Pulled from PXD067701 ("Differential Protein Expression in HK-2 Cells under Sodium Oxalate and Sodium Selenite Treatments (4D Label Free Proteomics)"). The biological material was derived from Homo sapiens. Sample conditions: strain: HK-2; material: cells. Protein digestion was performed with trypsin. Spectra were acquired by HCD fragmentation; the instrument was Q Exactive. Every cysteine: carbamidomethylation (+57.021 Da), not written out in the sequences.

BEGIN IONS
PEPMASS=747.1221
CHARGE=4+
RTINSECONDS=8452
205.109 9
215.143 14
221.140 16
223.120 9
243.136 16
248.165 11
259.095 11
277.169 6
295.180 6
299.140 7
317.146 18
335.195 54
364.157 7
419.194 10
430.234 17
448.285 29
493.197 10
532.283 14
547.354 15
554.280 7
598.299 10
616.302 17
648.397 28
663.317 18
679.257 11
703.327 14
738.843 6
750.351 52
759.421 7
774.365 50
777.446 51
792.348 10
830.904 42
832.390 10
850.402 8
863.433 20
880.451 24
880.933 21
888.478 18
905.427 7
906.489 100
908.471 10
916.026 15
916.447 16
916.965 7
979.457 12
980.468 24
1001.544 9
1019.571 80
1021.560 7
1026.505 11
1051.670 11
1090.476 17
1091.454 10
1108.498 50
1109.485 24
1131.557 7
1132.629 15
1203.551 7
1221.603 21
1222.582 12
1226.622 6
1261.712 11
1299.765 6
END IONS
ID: SNHAEAAQCLVHSAALVAEYLSMLEDR
How sure: fairly high, 90%
Lower-ranked matches: none found
Elemental formula: C126H201N37O43S2; Backbone bonds with an ion: 11 of 26; Precursor neutral mass: 2984.459 Da; Order taken from the database: S1-S13, A18-E19, E25-R27
Ion assignments:
y6+ 750.35
b15++ 774.37
b16++ 830.90
b17++ 880.45
b19++ 980.47
y7+ 863.43
y5+ 663.32
y4+ 532.28
b13++ 703.33
y8+ 1026.51
b8-NH3+ 792.35
y3+ 419.19
b16+++ 554.28
b14++ 738.84
Probable co-eluting peptide: TSQIGESFEEILEETVISTK, 3+, precursor 747.39. Ions: y2+ 248.17, b3+ 317.15, y3+ 335.20, b4+ 430.23, y5+ 547.35, b6+ 616.30, y6+ 648.40, y7+ 777.45, b8+ 850.40, y8+ 906.49, y9+ 1019.57